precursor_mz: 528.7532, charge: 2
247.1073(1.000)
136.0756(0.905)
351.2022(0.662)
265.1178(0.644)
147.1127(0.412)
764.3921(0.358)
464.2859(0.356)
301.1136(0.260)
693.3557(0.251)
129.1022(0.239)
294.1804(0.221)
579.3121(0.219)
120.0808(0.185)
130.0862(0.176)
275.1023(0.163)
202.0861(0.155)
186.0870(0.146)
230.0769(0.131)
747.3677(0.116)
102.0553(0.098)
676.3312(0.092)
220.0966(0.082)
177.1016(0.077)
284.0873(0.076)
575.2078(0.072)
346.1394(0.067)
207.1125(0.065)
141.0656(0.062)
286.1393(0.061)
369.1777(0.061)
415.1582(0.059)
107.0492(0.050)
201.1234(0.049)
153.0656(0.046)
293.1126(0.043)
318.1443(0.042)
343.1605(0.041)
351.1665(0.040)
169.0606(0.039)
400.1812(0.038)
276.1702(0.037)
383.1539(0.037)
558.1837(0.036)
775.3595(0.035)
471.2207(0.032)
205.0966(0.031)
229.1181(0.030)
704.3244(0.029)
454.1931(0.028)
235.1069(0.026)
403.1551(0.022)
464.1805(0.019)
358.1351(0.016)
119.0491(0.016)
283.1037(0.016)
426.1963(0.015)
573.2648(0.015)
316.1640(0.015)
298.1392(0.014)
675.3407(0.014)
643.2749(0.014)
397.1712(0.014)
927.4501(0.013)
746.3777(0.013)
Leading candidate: EYANDIGFK
Confidence: 0.99
Could also be: -
Modified residues: none
Elemental formula: C48H69N11O16
Theoretical neutral mass: 1055.4924 Da
Precursor mass error: -0.5 ppm
Explained intensity: 75%
Bonds covered: 8 of 8
Measured neutral mass: 1055.492 Da
Order not shown by the fragments: none
Peak labels: y1 at 147.1127 | y2 at 294.1804 | y3 at 351.2022 | y4 at 464.2859 | y5 at 579.3121 | y6 at 693.3557 | y7 at 764.3921 | y8 at 927.4501 | b2 at 293.1126 | y1-H2O at 129.1022 | y1-NH3 at 130.0862 | y2-H2O at 276.1702 | y6-H2O at 675.3407 | y6-NH3 at 676.3312 | y7-H2O at 746.3777 | y7-NH3 at 747.3677 | b2-H2O at 275.1023 | b3-H2O at 346.1394 | b5-H2O at 575.2078 | a1 at 102.0553 | a2 at 265.1178 | internal-GF-CO at 177.1016 | internal-AN at 186.0870 | internal-DI-CO at 201.1234 | internal-GF at 205.0966 | internal-YA-CO at 207.1125 | internal-DI at 229.1181 | internal-ND at 230.0769 | internal-YA at 235.1069 | internal-DIG at 286.1393 | internal-AND at 301.1136 | internal-NDI at 343.1605 | internal-NDIG at 400.1812 | imm F at 120.0808 | imm Y at 136.0756

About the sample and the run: The sample was sourced from Drosophila melanogaster. Digestion: trypsin. Instrument: Q Exactive (fragmentation by HCD).